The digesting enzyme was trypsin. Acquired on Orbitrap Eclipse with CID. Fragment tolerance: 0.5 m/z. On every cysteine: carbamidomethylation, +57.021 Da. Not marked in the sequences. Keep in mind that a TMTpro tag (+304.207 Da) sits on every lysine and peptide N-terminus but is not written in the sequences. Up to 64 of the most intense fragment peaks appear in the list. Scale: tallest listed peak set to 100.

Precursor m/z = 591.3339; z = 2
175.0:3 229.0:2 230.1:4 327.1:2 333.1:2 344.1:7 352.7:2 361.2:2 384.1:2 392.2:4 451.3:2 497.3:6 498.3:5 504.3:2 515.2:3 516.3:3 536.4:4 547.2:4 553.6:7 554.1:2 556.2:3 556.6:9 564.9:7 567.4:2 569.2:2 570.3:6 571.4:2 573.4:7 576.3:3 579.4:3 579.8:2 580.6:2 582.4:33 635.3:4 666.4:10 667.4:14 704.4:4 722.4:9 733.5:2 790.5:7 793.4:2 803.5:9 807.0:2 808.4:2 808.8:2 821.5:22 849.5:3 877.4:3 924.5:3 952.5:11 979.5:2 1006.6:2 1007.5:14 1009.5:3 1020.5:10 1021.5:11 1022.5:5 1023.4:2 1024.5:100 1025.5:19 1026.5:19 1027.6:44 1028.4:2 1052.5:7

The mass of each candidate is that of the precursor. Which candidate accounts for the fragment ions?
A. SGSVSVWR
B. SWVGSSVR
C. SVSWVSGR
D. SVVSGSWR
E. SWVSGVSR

A, namely SGSVSVWR. Ion matches (b and y): 11 for A, 6 for B, 4 for C, 6 for D and 6 for E.

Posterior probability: 0.99
Identified fragments: y1 at 175.0, y2-NH3 at 344.1, y2 at 361.2, b1 at 392.2, b3 at 536.4, y4 at 547.2, precursor-H2O 2+ at 582.4, b4 at 635.3, b5-H2O at 704.4, b5 at 722.4, y7 at 790.5, b6-H2O at 803.5, b6 at 821.5, b7 at 1007.5